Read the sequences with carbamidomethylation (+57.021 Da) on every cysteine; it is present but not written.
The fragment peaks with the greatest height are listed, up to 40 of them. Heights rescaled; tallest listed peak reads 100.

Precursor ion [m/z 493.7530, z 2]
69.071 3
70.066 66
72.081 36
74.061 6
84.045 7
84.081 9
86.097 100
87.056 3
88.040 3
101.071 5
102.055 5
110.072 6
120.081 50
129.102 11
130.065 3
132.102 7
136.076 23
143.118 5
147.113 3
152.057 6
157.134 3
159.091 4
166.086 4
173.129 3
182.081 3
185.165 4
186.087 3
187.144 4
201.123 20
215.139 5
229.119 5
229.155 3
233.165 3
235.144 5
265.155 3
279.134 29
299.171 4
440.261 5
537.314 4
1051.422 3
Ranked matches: unidentified
Observed mass: 985.491 Da

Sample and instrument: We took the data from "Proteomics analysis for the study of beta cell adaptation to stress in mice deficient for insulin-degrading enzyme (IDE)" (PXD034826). The sample is from Mus musculus. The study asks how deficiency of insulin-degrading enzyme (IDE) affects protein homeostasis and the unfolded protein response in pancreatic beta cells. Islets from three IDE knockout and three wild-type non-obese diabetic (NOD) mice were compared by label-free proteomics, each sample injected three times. Experimental condition: strain: NOD; material: pancreatic islets. The digestion used trypsin. Data were collected on timsTOF. Peaks come from MaxQuant's processed lists, in which most multiply charged fragments are given as 1+.